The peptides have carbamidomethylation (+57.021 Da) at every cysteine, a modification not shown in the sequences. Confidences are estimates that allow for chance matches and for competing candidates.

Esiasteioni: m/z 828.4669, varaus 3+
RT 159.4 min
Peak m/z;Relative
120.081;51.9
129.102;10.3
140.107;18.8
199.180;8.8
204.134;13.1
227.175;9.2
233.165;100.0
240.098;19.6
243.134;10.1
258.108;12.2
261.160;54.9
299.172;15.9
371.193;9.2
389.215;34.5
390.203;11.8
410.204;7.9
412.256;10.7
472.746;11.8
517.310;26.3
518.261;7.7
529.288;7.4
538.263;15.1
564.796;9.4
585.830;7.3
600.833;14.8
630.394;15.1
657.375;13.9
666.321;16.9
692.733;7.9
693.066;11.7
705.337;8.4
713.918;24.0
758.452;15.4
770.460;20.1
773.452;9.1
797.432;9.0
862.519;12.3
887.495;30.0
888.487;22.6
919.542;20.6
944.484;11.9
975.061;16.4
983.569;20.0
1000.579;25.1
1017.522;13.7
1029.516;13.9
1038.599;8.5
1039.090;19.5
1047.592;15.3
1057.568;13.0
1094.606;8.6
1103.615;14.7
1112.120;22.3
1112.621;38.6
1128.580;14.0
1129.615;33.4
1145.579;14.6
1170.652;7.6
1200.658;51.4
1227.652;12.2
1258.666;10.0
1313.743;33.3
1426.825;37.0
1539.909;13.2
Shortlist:
* FLEQQNK(prop)ILLAELEQLKGQGK (90%)
Mods: propionylation on K7
Molecular formula: C112H187N29O34
Calculated mass: 2482.3795 Da
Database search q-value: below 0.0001
Source protein: Vimentin (VIM, P08670)
Stretches of unproven order: F1-L2, G18-Q19, G20-K21
Assignments: 120.081 imm. F, 129.102 y1-H2O, 199.180 internal IL-CO, 204.134 y2, 227.175 internal IL, 233.165 a2, 240.098 internal EQ-H2O, 243.134 internal LE, 258.108 internal EQ, 261.160 b2, 299.172 internal NK(prop), 371.193 internal LEQ, 389.215 y4, 390.203 b3, 412.256 internal NK(prop)I, 472.746 b7 2+, 517.310 y5, 518.261 b4, 529.288 b8 2+, 585.830 b9 2+, 600.833 y11 2+, 630.394 y6, 657.375 y12 2+, 713.918 y13 2+, 758.452 y7, 770.460 y14 2+, 862.519 y15 2+, 887.495 y8, 919.542 y16 2+, 944.484 b7, 975.061 y17-NH3 2+, 983.569 y17 2+, 1000.579 y9, 1038.599 y18-H2O 2+, 1039.090 b17-H2O 2+, 1047.592 y18 2+, 1057.568 b8, 1103.615 y19-NH3 2+, 1112.120 y19 2+, 1112.621 y19 2+ 13C, 1129.615 y10, 1170.652 b9, 1200.658 y11, 1313.743 y12, 1426.825 y13, 1539.909 y14

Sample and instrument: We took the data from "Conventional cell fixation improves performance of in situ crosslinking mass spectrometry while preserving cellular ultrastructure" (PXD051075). Species in the dataset: Escherichia coli and Homo sapiens. Recorded for this sample: strain: A549; material: cells; treatment: no fixation; dose: 1 mM labeling reagent; time: 30 min labeling; medium: Ham's F-12K with 10% FBS. The sample was digested using trypsin. Spectra from Orbitrap Eclipse, fragmentation method HCD.